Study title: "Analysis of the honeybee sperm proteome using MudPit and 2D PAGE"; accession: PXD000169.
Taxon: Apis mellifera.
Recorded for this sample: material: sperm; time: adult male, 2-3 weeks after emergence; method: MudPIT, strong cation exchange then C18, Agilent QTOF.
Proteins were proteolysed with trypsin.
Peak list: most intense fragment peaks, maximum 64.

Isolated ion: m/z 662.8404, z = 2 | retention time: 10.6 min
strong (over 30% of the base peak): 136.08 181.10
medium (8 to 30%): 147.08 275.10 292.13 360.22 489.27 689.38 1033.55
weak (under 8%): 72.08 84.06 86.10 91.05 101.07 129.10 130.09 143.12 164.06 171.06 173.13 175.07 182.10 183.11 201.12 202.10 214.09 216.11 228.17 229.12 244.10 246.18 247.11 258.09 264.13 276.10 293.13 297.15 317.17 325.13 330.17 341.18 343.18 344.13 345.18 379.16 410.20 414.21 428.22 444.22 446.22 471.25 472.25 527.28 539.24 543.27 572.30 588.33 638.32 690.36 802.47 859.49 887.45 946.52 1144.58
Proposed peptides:
  YQSSGITVENVK [secure, 99%]
Theoretical neutral mass: 1323.6670 Da; Error: -0.6 ppm; Species: Apis mellifera; Peptide ends: one end was not made by the enzyme; Residues the ladder does not order: Y1-Q2, V11-K12
Peak assignments: 246.18 [y2], 360.22 [y3], 489.27 [y4], 588.33 [y5], 689.38 [y6], 802.47 [y7], 859.49 [y8], 946.52 [y9], 1033.55 [y10], 292.13 [b2], 379.16 [b3], 129.10 [y1-H2O], 130.09 [y1-NH3], 228.17 [y2-H2O], 471.25 [y4-H2O], 1144.58 [y11-NH3], 572.30 [y11-H2O²⁺], 275.10 [b2-NH3], 264.13 [a2], 173.13 [int. TV-CO], 175.07 [int. SS], 183.11 [int. TV-H2O], 201.12 [int. TV], 229.12 [int. VE], 244.10 [int. EN], 345.18 [int. SSGI], 72.08 [V immonium], 86.10 [L/I immonium], 101.07 [Q immonium], 136.08 [Y immonium], 276.10 [b2-NH3 13C], 293.13 [b2 13C]